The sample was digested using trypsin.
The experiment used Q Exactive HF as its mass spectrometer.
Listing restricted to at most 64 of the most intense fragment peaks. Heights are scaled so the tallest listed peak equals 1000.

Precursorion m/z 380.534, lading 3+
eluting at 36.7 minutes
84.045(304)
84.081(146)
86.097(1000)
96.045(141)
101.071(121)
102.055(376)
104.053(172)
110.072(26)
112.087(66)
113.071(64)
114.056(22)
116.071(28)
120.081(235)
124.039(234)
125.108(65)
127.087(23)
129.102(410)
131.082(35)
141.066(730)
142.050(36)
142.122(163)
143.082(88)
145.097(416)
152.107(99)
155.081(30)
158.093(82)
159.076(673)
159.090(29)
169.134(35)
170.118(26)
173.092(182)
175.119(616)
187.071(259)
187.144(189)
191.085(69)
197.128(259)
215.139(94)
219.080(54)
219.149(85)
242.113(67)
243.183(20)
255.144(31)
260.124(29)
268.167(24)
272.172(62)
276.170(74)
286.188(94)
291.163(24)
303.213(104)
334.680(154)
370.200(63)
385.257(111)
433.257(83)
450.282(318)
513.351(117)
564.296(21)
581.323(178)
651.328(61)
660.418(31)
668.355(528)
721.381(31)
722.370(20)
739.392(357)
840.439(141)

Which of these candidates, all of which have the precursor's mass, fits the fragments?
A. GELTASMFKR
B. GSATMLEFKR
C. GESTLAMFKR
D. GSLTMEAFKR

A, i.e. GELTASMFKR. Tally of matched b and y ions: 11 for A, 3 for B, 6 for C and 3 for D.

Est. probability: 99%
Peak annotations:
84.045,imm E-H2O
84.081,imm K-NH3
86.097,imm L/I
102.055,imm E
104.053,imm M
112.087,imm R-NH3
120.081,imm F
145.097,internal TA-CO
155.081,internal TA-H2O
158.093,y1-NH3
159.076,a2
173.092,internal TA
175.119,y1
187.071,b2
187.144,internal LT-CO
191.085,internal SM-CO
197.128,internal LT-H2O
215.139,internal LT
219.080,internal SM
242.113,internal TAS-H2O
260.124,internal TAS
276.170,internal FK
286.188,y2-NH3
291.163,y4++
303.213,y2
334.680,y5++
370.200,y6++
433.257,y3-NH3
450.282,y3
564.296,y4-NH3
581.323,y4
651.328,y5-NH3
668.355,y5
721.381,y6-H2O
722.370,y6-NH3
739.392,y6
840.439,y7